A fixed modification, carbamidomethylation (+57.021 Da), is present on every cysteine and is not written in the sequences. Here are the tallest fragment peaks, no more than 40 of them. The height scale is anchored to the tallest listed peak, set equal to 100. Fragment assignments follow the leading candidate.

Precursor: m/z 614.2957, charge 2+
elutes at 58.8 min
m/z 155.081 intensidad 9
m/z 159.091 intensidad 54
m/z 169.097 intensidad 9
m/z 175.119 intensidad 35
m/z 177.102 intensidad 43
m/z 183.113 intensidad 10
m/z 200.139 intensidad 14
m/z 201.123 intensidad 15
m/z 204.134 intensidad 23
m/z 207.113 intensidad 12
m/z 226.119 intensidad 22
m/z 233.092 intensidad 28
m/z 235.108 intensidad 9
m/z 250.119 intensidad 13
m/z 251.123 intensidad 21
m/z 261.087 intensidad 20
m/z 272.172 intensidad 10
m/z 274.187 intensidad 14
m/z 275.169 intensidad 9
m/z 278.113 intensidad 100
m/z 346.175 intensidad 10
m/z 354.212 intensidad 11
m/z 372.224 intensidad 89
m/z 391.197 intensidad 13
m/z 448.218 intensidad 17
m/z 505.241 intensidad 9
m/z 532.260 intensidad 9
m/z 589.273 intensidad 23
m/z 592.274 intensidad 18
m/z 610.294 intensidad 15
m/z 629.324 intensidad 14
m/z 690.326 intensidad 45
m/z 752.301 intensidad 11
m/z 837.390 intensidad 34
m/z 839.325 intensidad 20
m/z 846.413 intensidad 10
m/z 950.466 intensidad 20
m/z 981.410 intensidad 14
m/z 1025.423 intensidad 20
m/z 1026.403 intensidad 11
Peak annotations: 278.113: b2, 372.224: y4, 690.326: y7, 837.390: y8, 589.273: y6, 226.119: internal-PGA, 839.325: b7-NH3, 261.087: b2-NH3, 950.466: y9, 201.123: y2-NH3, 200.139: y2-H2O, 250.119: a2, 391.197: b3, 354.212: y4-H2O, 155.081: internal-PG, 275.169: y3, 532.260: y5
ID: YNLFTGCPGAK, probability 99%
Calculated mass: 1226.5754 Da; Error: +1.2 ppm; Explained intensity: 53%; Backbone bonds with an ion: 7 of 10; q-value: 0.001; Precursor neutral mass: 1226.577 Da

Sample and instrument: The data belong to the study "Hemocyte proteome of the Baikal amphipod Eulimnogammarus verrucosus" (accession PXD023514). The sample: organism: Eulimnogammarus verrucosus; material: hemocytes. The protease used was trypsin. Source instrument: Q Exactive.